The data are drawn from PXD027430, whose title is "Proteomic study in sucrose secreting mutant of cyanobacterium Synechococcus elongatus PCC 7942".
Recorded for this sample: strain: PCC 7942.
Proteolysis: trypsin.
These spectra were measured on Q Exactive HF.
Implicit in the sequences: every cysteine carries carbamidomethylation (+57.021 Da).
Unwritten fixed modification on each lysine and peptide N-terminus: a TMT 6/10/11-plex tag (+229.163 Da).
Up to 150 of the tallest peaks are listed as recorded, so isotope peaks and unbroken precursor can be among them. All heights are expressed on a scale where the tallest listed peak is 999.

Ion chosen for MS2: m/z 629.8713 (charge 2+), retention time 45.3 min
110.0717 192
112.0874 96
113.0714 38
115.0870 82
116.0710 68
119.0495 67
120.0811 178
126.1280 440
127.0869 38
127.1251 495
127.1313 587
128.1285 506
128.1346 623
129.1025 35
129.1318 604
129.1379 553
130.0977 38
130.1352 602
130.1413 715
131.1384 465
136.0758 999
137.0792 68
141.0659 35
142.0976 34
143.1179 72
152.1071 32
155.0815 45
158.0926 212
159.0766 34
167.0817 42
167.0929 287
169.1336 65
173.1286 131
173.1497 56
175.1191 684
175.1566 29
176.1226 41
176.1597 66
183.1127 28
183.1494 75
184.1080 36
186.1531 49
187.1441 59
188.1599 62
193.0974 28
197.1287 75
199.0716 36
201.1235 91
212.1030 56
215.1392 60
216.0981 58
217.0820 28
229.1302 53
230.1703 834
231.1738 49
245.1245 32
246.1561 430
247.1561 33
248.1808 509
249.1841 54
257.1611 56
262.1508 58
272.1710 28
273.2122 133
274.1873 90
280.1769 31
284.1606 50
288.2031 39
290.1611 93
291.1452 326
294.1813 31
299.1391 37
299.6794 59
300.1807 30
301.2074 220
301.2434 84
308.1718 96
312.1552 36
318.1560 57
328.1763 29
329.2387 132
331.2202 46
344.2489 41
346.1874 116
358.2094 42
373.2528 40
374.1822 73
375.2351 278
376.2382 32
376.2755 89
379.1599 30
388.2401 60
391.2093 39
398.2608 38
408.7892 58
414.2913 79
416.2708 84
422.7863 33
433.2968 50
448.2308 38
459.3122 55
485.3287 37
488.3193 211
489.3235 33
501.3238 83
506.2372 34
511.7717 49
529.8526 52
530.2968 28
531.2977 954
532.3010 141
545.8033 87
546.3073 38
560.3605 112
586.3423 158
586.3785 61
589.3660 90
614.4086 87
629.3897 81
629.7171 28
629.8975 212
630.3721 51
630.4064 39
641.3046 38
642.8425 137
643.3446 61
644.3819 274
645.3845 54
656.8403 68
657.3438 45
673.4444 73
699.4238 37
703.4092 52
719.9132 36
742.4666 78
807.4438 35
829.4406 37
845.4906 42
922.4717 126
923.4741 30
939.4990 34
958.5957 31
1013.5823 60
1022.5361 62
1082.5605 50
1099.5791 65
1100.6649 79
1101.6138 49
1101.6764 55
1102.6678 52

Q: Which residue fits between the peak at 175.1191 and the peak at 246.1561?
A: Between the peaks lies a gap of 71.0370, matching alanine (A), for which the residue mass is 71.0371.

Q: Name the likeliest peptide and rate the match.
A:
1. ASLLQVGDAR - 0.99

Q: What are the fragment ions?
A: immonium R-NH3 (112.0874), tag reporter (126.1280), tag reporter (127.1251), tag reporter (127.1313), tag reporter (128.1285), tag reporter (128.1346), tag reporter (129.1318), tag reporter (129.1379), tag reporter (130.1352), tag reporter (130.1413), tag reporter (131.1384), y1-NH3 (158.0926), y1 (175.1191), y1 13C (176.1226), y2-NH3 (229.1302), cleaved tag (230.1703), cleaved tag 13C (231.1738), y2 (246.1561), a1 (273.2122), b1 (301.2074), b2 (388.2401), b3 (501.3238), b4 (614.4086), b5 (742.4666), b8 (1013.5823)

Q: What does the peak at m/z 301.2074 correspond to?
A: Ion: b1. m/z: 301.2074. Corresponds to the first residue (A), charge 1+.

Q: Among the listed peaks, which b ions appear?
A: b1, b2, b3, b4, b5 and b8.

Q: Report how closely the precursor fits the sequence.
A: Calc. m/z 629.8695, error +2.9 ppm.